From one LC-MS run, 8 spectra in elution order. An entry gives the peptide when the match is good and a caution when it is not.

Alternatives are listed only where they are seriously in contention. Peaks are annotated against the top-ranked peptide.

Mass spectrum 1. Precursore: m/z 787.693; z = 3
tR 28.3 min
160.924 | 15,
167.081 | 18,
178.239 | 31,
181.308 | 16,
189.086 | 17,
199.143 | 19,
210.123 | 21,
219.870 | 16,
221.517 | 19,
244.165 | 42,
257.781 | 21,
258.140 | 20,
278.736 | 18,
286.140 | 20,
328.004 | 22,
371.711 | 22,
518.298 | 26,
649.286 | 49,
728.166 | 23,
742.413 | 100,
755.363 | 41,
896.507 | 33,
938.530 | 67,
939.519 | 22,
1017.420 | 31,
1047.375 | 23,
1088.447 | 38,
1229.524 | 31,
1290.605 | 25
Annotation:
y(2) +PK 244.165
y(8) 742.413
y(8)^2+ 371.711
y(10) +PV 938.530
y(11)^2+ +P 518.298
b(2) +ST 189.086
b(10) 1017.420
b(11) +A 1088.447
STP internal 286.140
Ranked matches:
1) STSASSHAC(+57.02)QAAS(+79.97)PPVPAAASTPK (fairly confident, 90%)

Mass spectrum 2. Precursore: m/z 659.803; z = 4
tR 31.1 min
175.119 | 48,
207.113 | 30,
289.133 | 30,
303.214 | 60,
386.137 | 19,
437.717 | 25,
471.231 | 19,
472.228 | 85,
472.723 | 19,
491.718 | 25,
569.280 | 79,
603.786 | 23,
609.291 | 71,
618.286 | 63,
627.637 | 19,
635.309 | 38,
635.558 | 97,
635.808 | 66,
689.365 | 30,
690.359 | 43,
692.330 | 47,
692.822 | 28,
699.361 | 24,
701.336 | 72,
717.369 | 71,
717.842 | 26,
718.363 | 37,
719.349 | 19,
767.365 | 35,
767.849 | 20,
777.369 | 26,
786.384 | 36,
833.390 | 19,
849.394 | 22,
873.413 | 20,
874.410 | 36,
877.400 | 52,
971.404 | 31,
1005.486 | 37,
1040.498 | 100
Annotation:
y(1) +R 175.119
y(2) +K 303.214
y(6) 777.369
y(7)^2+ +P 437.717
b(4) 471.231
b(6) +FV 717.369
b(7) +C(+57.02) 877.400
b(8) +K 1005.486
b(10)^2+ +PD 609.291
b(12)^2+ +PS 701.336
y(8)-H3PO4^2+ 472.228
y(9)-H3PO4 1040.498
y(10)-H3PO4^2+ 569.280
y(14)-H3PO4^2+ 767.365
b(6)-H2O 699.361
b(12)-H2O^2+ 692.330
b(12)-NH3^2+ 692.822
prec-H3PO4^4+ 635.309
C(+57.02)K internal 289.133
prec-H3PO4^4+ M+1 635.558
prec-H3PO4^4+ M+2 635.808
Ranked matches:
1) RNEAFVC(+57.02)KPDPSPPS(+79.97)PSEEEKR (confident, 99%)

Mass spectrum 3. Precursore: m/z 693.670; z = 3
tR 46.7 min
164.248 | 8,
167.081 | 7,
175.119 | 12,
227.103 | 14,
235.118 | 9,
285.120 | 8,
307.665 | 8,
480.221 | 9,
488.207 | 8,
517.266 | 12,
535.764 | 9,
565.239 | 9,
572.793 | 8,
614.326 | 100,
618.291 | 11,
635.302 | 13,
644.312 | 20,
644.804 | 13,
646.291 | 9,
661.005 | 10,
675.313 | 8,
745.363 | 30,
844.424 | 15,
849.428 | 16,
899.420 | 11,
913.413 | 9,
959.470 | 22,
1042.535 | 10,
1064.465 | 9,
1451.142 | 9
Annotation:
y(1) +R 175.119
y(4) +EVN 517.266
y(5) +P 614.326
y(5)^2+ 307.665
y(6) +M 745.363
y(7) +V 844.424
y(8) +D 959.470
y(10)^2+ +GK 572.793
b(11)^2+ 618.291
y(9)-NH3^2+ 535.764
b(3)-H3PO4 285.120
b(9)-NH3^2+ 488.207
prec-H3PO4^3+ 661.005
PE internal 227.103
Ranked matches:
1) SNT(+79.97)PIKVDGKDVMPEVNR (tentative, 50%)
2) S(+79.97)NTPIKVDGKDVMPEVNR (doubtful, 35%)

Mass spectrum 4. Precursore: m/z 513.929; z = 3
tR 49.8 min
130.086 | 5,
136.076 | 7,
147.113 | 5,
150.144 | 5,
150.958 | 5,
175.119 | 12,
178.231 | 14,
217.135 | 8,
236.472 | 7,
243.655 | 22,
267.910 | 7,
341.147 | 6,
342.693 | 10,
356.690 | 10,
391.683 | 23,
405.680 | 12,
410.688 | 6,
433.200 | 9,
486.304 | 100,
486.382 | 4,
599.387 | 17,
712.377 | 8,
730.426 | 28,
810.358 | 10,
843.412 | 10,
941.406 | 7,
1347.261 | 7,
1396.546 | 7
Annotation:
y(1) +R 175.119
y(4) +PTL 486.304
y(4)^2+ 243.655
y(5) +L 599.387
y(6) +M 730.426
b(7) 810.358
b(7)^2+ 405.680
b(8) +M 941.406
b(7)-H3PO4 712.377
b(7)-H3PO4^2+ 356.690
b(8)-H3PO4 843.412
Ranked matches:
1) RKS(+79.97)DSGVMLPTLR (tentative, 45%)
2) RKSDS(+79.97)GVMLPTLR (tentative, 45%)

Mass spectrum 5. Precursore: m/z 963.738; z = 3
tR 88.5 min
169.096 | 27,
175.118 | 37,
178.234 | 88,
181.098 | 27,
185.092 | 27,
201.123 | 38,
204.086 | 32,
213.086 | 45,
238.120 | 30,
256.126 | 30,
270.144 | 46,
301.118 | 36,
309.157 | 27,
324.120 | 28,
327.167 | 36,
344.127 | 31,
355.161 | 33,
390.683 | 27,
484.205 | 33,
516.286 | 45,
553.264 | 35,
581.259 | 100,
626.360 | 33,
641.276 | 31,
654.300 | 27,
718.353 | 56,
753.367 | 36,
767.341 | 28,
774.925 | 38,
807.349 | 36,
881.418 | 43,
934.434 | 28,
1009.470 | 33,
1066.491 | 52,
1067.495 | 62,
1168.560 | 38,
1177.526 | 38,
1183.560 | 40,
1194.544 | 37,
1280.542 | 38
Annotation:
y(1) +R 175.118
y(4) +INN 516.286
y(6) +SD 718.353
y(7) +Y 881.418
y(8) +Q 1009.470
y(9) +G 1066.491
y(10) +Q 1194.544
y(10)-NH3 1177.526
y(9) M+1 1067.495
Ranked matches:
1) (+42.01)-SS(+79.97)TLS(+79.97)PTDFDSLEIQGQYSDINNR (doubtful, 25%)
2) (+42.01)-SST(+79.97)LS(+79.97)PTDFDSLEIQGQYSDINNR (doubtful, 15%)
3) (+42.01)-SSTLS(+79.97)PTDFDS(+79.97)LEIQGQYSDINNR (doubtful, 15%)
4) (+42.01)-S(+79.97)STLS(+79.97)PTDFDSLEIQGQYSDINNR (doubtful, 15%)

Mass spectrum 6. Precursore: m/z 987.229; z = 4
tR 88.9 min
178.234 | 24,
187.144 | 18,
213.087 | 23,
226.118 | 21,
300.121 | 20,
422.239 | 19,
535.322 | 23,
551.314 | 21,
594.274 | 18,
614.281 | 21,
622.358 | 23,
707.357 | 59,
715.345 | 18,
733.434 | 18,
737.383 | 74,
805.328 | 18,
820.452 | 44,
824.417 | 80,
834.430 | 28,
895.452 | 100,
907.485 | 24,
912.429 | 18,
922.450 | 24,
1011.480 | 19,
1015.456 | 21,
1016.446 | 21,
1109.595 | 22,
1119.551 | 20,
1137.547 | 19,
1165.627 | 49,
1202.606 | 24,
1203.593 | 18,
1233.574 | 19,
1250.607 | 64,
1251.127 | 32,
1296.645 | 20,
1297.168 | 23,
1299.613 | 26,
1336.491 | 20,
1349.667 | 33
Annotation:
y(5) 551.314
y(7) +GE 737.383
y(8) +S 824.417
y(9) +A 895.452
y(11) +TL 1109.595
b(8) 820.452
b(9) +S 907.485
b(11) +PD 1119.551
b(12) +M 1250.607
b(13) +V 1349.667
b(12)-NH3 1233.574
DP internal 213.087
PQ internal 226.118
SPD internal 300.121
PPQV internal 422.239
PPQVL internal 535.322
PPQVLS internal 622.358
Ranked matches:
1) GIDPPQVLSPDMVPPSERGT(+79.97)PIPDSSSTLASGEFTGVK (doubtful, 35%)
2) GIDPPQVLSPDMVPPS(+79.97)ERGTPIPDSSSTLASGEFTGVK (doubtful, 15%)
3) GIDPPQVLSPDMVPPSERGTPIPDS(+79.97)SSTLASGEFTGVK (doubtful, 15%)
4) GIDPPQVLSPDMVPPSERGTPIPDSSS(+79.97)TLASGEFTGVK (doubtful, 10%)

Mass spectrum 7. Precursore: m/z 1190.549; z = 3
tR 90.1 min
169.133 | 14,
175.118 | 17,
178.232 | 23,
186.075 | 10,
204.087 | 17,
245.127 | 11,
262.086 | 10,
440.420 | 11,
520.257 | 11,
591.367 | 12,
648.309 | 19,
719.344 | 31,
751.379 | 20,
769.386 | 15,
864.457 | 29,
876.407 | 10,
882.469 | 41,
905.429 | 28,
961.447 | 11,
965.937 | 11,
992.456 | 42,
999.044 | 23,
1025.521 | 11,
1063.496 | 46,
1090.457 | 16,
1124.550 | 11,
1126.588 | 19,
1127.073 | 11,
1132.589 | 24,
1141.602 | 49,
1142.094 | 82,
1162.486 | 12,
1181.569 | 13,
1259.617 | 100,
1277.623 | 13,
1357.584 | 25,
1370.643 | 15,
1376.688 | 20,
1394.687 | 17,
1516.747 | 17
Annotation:
y(1) +R 175.118
y(8) 1090.457
y(11) +PVA 1357.584
b(8) 769.386
b(9) +L 882.469
b(15) 1394.687
y(4)-H3PO4 520.257
y(5)-H3PO4 648.309
y(6)-H3PO4 719.344
y(7)-H3PO4 905.429
y(8)-H3PO4 992.456
y(9)-H3PO4 1063.496
y(11)-H3PO4 1259.617
y(13)-H3PO4 1516.747
b(8)-H2O 751.379
b(9)-H2O 864.457
b(15)-H2O 1376.688
PF internal 245.127
Ranked matches:
1) GSSLSIHSLPSGPSSPFSTEEQPVASWAQS(+79.97)FER (fairly confident, 90%)

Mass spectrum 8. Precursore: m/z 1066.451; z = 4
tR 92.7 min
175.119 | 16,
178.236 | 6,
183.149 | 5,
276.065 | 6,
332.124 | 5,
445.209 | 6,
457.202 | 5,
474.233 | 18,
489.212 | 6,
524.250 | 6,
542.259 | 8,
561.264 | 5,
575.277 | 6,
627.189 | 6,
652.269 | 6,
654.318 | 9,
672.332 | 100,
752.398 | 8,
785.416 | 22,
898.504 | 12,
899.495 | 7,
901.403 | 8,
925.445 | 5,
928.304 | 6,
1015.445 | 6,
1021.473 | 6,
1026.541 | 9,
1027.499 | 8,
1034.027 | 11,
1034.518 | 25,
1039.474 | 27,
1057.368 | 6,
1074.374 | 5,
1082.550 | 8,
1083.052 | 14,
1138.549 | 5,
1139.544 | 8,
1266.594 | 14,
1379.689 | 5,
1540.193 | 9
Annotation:
y(1) +R 175.119
y(4) +PSD 474.233
y(5) +T 575.277
y(6) +P 672.332
y(7) +L 785.416
y(8) +L 898.504
y(19)^2+ 1034.027
y(20)^2+ +P 1082.550
b(2) +DC(+57.02) 276.065
y(4)-NH3 457.202
y(6)-H2O 654.318
b(8)-NH3 1057.368
PPYS internal 445.209
PYNN internal 489.212
PPPYS internal 542.259
PYNNY internal 652.269
y(20)^2+ M+1 1083.052
Ranked matches:
1) DC(+57.02)FPYNNYPDS(+79.97)DDDTEAPPPYSPIGDDVQLLPTPSDR (doubtful, 35%)
2) DC(+57.02)FPYNNYPDSDDDT(+79.97)EAPPPYSPIGDDVQLLPTPSDR (doubtful, 20%)
3) DC(+57.02)FPY(+79.97)NNYPDSDDDTEAPPPYSPIGDDVQLLPTPSDR (doubtful, 15%)
4) DC(+57.02)FPYNNY(+79.97)PDSDDDTEAPPPYSPIGDDVQLLPTPSDR (doubtful, 15%)

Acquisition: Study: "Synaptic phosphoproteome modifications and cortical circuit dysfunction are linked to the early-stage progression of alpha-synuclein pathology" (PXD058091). The sample derives from Mus musculus. Recorded for this sample: strain: C57; material: sensorimotor cortex homogenate; treatment: alpha-synuclein preformed fibrils; time: 3 months post-injection; extract: phosphopeptide enrichment (PolyMAC). Proteins were cut into peptides with trypsin. Instrument = Orbitrap Fusion Lumos; fragmentation = HCD.